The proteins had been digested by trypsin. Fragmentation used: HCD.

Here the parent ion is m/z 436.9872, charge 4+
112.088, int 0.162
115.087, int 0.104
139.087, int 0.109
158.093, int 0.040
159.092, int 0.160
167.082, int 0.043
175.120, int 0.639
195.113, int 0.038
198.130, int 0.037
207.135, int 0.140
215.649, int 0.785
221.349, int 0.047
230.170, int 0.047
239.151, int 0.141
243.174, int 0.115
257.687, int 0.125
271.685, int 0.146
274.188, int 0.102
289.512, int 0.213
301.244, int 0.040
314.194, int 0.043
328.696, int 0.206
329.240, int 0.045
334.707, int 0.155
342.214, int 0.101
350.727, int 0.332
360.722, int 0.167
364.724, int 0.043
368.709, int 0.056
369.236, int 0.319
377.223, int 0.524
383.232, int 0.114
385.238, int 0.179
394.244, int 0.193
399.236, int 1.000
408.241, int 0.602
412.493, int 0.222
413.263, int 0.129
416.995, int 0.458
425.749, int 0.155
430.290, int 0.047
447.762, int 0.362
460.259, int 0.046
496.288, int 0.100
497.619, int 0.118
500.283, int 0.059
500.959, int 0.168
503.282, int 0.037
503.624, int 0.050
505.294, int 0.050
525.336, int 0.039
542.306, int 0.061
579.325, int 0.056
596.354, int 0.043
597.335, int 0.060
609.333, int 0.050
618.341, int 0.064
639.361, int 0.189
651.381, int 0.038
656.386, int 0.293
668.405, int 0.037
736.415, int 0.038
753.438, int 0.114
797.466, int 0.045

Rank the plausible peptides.
[TMT6plex]-VRGWS[Phospho]PPPEVRR 0.99

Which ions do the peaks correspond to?
y(1) 175.120, y(3) 430.290, y(3)++ 215.649, y(5) 656.386, y(5)++ 328.696, y(6) 753.438, y(6)++ 377.223, y(7)++ 425.749, b(1) 329.240, b(2)++ 243.174, b(3)++ 271.685, b(4)++ 364.724, y(1)-NH3 158.093, y(2)-NH3 314.194, y(3)-NH3 413.263, y(3)-NH3++ 207.135, y(4)-NH3 542.306, y(5)-NH3 639.361, y(6)-NH3 736.415, y(6)-NH3++ 368.709, y(8)-H3PO4++ 460.259, b(3)-NH3 525.336, b(5)-H3PO4 797.466, b(5)-H3PO4++ 399.236, b(6)-H3PO4++ 447.762, b(7)-H3PO4++ 496.288, b(9)-H3PO4++ 609.333, a(1) 301.244, precursor-H3PO4++++ 412.493, int. PP 195.113, int. PPEVR 579.325, imm. R-NH3 112.088, imm. W 159.092, cleaved tag 230.170

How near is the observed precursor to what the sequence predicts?
The calculated m/z comes out at 436.9857, for an error of +3.4 ppm.